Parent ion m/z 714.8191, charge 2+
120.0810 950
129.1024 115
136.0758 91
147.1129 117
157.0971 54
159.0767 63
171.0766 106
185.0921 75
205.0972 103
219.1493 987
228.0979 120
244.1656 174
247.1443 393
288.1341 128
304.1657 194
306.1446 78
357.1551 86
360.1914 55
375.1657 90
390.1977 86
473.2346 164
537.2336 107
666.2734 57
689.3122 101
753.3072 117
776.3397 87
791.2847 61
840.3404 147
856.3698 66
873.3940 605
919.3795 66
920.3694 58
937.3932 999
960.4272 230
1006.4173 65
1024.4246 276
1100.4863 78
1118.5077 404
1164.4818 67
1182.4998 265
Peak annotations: 147.11 = y1 +K; 390.20 = y3 +NE; 537.23 = y4 +M[Oxidation]; 666.27 = y5 +E; 753.31 = y6 +S; 840.34 = y7 +S; 937.39 = y8 +P; 1024.42 = y9 +S; 1182.50 = y11 +GT; 247.14 = b2 +VF; 304.17 = b3 +G; 129.10 = y1-18; 473.23 = y4-64; 689.31 = y6-64; 776.34 = y7-64; 873.39 = y8-64; 919.38 = y8-18; 920.37 = y8-17; 960.43 = y9-64; 1006.42 = y9-18; 1164.48 = y11-18; 219.15 = a2; 157.10 = internal-SP-28; 159.08 = internal-GT; 185.09 = internal-SP; 205.10 = internal-FG; 288.13 = internal-FGT-18; 306.14 = internal-FGT; 120.08 = immonium F
Rank 1: VFGTSPSSEM[Oxidation]NEK
Estimated probability: 99%
Competing matches: nothing close
Elemental formula: C59H93N15O24S | Error: -0.1 ppm | Measured neutral mass: 1427.624 Da

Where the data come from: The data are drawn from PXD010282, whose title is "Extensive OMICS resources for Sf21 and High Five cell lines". Species listed for the study: Spodoptera frugiperda and Trichoplusia ni. Experimental condition: strain: Sf21; material: cells; extract: tryptic peptides, high pH reversed-phase prefractionated; method: MaxQuant Andromeda peak list, HCD FTMS. Digestion protease: trypsin. Multiply charged fragments may be listed at their singly charged m/z, since the data were charge-deconvoluted.